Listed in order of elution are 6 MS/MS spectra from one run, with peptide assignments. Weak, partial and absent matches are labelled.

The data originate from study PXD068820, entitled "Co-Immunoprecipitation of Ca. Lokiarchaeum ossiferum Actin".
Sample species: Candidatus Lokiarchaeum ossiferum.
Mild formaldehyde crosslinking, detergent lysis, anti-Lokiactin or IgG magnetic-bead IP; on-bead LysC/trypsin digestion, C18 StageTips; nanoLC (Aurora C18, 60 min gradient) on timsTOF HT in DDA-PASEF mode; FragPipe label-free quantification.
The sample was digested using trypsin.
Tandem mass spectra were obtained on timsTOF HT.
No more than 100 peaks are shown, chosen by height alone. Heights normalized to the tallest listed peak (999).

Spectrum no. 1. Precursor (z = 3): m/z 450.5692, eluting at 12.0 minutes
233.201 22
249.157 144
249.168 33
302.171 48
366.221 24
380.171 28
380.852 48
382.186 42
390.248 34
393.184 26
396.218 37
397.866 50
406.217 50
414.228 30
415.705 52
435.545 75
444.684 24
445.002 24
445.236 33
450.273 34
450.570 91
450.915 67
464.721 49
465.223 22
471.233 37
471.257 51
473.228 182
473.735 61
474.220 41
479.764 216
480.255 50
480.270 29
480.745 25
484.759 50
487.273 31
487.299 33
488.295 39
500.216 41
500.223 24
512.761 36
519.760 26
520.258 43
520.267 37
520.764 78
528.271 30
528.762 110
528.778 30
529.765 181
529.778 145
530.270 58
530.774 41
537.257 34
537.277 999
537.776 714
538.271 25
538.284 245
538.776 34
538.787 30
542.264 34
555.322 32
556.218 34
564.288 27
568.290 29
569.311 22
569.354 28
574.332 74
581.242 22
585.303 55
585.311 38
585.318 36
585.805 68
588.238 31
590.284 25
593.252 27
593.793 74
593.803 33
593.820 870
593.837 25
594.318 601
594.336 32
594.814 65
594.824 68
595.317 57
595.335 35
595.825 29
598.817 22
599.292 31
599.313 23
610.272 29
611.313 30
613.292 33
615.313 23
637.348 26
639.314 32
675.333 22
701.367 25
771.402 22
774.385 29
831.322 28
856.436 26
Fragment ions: {"537.277": "y9++", "593.820": "y10++", "537.776": "y9++ M+1", "594.318": "y10++ M+1", "479.764": "y8++", "249.157": "a2+", "528.762": "y9-NH3++", "450.570": "precursor+++", "574.332": "y5+", "585.805": "y10-NH3++ M+1", "594.824": "y10++ M+2", "585.303": "y10-NH3++", "396.218": "y10+++", "390.248": "y3+", "487.299": "y4+", "414.228": "y7-NH3++", "528.778": "y9-H2O++ M+1", "528.271": "y9-H2O++", "380.171": "b6-NH3++", "500.223": "int. DNNR"}
Likeliest peptide: YLDNNRSPSRK - 0.99

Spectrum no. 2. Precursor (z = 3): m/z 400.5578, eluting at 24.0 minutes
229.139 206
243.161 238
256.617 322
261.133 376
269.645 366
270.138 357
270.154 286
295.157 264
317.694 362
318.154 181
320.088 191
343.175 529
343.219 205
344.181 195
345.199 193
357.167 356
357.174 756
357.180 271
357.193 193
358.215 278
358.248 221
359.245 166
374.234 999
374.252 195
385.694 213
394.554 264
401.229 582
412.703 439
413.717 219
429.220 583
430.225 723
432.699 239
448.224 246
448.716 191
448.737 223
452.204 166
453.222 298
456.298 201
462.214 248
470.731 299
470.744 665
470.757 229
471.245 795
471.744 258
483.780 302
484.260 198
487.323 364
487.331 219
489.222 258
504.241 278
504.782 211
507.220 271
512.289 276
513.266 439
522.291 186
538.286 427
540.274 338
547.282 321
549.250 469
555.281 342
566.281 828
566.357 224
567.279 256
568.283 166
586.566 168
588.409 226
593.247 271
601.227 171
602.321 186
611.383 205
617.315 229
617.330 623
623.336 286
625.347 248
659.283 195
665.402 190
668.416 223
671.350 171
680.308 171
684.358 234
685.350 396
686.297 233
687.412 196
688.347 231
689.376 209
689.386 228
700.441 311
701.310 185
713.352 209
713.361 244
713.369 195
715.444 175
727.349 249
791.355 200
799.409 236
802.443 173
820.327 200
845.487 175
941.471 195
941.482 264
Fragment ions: {"374.234": "y3+", "566.281": "b5+", "471.245": "b8++ M+1", "470.744": "b8++", "429.220": "b4+", "549.250": "b5-NH3+", "538.286": "a5+", "685.350": "a6+", "487.323": "y4+", "317.694": "y5++", "357.180": "b6++", "394.554": "precursor-H2O+++", "471.744": "b8++ M+2", "567.279": "b5+ M+1", "413.717": "b7++", "713.352": "b6+", "568.283": "b5+ M+2"}
Likeliest peptide: TRGNHFINIK - 0.90

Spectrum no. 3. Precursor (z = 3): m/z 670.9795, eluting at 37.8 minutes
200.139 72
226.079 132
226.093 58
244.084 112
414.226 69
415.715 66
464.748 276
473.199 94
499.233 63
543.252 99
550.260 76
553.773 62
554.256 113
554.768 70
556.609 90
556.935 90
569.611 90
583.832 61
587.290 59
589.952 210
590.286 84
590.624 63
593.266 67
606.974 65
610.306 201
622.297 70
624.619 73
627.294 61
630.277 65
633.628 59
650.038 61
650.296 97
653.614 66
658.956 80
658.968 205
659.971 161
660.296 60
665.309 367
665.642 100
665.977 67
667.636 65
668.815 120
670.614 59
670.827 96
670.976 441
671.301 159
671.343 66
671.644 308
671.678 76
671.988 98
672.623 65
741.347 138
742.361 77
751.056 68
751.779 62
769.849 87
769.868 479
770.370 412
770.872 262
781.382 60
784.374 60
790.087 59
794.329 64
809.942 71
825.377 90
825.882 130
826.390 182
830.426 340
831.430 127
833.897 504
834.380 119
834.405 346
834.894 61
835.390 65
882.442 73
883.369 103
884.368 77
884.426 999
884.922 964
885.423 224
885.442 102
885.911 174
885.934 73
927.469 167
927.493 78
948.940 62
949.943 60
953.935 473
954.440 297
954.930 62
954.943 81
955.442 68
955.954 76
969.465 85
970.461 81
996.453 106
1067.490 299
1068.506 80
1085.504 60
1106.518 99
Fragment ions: {"884.426": "y15++", "884.922": "y15++ M+1", "833.897": "y14++", "769.868": "y13++", "670.976": "precursor+++", "770.370": "y13++ M+1", "665.309": "precursor-NH3+++", "834.405": "y14++ M+1", "770.872": "y13++ M+2", "885.423": "y15++ M+2", "589.952": "y15+++", "610.306": "y10++", "826.390": "y14-NH3++ M+2", "741.347": "y12++", "226.079": "b2-H2O+", "825.882": "y14-NH3++ M+1", "665.642": "precursor-NH3+++ M+1", "1106.518": "y9+", "473.199": "b4+", "825.377": "y14-NH3++", "969.465": "y8+", "590.286": "y15+++ M+1", "970.461": "y8+ M+1", "882.442": "y7+", "665.977": "precursor-NH3+++ M+2", "590.624": "y15+++ M+2", "948.940": "y16++", "553.773": "y9++", "781.382": "y6+"}
Likeliest peptide: NETQGFDIHSTYNLSER - 0.99

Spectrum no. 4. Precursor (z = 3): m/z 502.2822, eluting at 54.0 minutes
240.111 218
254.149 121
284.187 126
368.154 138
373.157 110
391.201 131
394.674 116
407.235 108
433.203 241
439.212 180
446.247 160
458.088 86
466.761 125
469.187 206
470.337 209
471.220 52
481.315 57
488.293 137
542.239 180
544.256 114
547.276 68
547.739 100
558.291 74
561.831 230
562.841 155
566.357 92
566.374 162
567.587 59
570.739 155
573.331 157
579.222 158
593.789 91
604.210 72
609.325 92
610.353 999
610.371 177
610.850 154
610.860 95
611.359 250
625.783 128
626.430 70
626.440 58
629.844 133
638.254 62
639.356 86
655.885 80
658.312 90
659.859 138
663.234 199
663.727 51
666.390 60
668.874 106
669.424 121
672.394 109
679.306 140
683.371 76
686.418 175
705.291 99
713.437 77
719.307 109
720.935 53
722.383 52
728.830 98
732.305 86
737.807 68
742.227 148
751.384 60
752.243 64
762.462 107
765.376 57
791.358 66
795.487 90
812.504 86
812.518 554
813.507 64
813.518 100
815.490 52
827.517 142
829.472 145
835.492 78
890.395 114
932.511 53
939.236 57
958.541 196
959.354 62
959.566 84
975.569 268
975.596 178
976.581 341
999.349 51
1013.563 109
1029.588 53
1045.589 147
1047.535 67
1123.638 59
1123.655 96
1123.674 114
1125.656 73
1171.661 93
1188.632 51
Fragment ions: {"610.353": "y9++", "812.518": "y6+", "975.569": "y7+", "561.831": "y8++", "470.337": "y4+", "958.541": "y7-NH3+", "610.850": "y9++ M+1", "488.293": "y7++", "813.518": "y6+ M+1", "610.860": "y9++ M+1", "795.487": "y6-NH3+", "626.430": "y5+"}
Likeliest peptide: AVDPFYWRPLLK - 0.99

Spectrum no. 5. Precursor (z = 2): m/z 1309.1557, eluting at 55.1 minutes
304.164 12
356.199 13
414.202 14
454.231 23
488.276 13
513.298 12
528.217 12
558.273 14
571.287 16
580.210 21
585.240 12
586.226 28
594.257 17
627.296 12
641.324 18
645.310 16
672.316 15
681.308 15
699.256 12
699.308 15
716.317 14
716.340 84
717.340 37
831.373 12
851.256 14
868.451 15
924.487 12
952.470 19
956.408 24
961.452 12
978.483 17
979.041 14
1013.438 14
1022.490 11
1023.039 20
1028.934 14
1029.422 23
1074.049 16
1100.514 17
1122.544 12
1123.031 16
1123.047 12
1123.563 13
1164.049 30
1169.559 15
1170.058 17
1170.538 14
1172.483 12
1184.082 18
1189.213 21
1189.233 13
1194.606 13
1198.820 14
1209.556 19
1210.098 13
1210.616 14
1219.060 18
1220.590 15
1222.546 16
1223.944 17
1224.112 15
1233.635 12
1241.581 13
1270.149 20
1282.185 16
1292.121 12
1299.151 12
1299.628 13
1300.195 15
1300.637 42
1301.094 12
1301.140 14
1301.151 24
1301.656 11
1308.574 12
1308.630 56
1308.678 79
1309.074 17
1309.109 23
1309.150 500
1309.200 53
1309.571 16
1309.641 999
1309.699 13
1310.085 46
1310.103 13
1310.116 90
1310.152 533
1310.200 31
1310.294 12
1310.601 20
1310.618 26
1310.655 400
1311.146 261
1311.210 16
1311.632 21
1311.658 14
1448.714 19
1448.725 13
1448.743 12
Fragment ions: {"1309.641": "precursor++ M+1", "1309.150": "precursor++", "716.340": "b8+", "1300.637": "precursor-NH3++", "717.340": "b8+ M+1", "586.226": "b7-NH3+", "1169.559": "b12+", "699.308": "b8-NH3+", "1301.140": "precursor-NH3++ M+1", "1448.725": "y14+", "961.452": "y9-H2O+", "585.240": "b7-H2O+"}
Likeliest peptide: QASMGAGIPQEVPASTINMIC(+57.02)GSGLK - 0.60

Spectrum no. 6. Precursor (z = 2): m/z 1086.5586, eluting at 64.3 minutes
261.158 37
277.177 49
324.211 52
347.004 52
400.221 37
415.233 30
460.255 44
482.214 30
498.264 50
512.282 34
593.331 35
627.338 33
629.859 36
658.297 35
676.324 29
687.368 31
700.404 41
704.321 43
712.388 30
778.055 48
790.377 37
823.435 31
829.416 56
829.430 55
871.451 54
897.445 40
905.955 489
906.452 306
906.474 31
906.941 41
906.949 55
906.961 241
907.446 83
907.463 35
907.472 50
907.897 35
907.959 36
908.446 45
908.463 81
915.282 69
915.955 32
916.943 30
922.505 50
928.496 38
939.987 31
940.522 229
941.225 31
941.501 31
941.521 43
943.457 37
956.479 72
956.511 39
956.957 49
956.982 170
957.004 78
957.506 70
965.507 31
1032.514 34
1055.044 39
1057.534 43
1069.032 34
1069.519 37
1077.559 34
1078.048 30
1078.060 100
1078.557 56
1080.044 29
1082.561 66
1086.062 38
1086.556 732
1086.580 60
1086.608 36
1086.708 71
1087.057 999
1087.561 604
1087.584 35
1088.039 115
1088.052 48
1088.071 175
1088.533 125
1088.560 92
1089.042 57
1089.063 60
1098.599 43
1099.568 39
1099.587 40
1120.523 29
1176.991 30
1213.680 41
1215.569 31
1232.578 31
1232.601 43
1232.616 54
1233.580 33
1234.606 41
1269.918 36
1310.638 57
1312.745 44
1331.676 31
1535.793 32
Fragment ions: {"1086.556": "precursor++", "905.955": "y16++", "906.452": "y16++ M+1", "940.522": "b9+", "1078.060": "precursor-NH3++", "907.446": "y16++ M+3", "956.479": "y17++", "1078.557": "precursor-NH3++ M+1", "906.949": "y16++ M+2", "498.264": "b5-H2O+", "922.505": "b9-H2O+", "1232.601": "y10+", "941.521": "b9+ M+1", "897.445": "y16-NH3++", "261.158": "b2+", "1077.559": "precursor-H2O++", "823.435": "b8-H2O+", "1331.676": "y11+", "1215.569": "y10-NH3+"}
Likeliest peptide: LFTPGPVEVPEWILNEM(+15.99)GK - 0.90